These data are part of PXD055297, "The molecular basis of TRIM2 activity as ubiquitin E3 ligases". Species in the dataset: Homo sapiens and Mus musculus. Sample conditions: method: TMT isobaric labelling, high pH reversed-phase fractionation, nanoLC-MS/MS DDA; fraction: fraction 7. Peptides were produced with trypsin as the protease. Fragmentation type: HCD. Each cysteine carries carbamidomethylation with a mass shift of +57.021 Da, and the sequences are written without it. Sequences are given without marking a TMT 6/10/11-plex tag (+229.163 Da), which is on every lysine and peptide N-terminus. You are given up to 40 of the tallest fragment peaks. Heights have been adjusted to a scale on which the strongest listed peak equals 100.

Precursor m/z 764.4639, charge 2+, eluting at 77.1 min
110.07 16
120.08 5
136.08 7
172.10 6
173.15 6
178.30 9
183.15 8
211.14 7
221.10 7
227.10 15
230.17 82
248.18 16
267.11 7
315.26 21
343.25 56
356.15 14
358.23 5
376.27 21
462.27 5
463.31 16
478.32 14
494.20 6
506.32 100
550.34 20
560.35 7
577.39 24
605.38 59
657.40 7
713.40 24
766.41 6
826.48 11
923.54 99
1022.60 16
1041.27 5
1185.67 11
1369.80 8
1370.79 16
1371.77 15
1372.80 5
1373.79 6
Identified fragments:
y1: 376.27
y2: 463.31
y3: 550.34
y4: 713.40
y5: 826.48
y6: 923.54
y6^2: 462.27
y7: 1022.60
y8: 1185.67
b1: 343.25
b2: 506.32
b3: 605.38
a1: 315.26
a2: 478.32
a3: 577.39
internal PL-28: 183.15
internal PL: 211.14
Imm-Y: 136.08
tag ion: 230.17
Ranked matches:
1. LYVPLYSSK | 99%
Modified residues: only the fixed ones | Elemental formula: C68[13C]8H120N12[15N]2O18 | Precursor mass error: +1.2 ppm | Share of listed intensity explained: 76% | Bond coverage: 8 of 8 | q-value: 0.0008 | Stretches of unproven order: none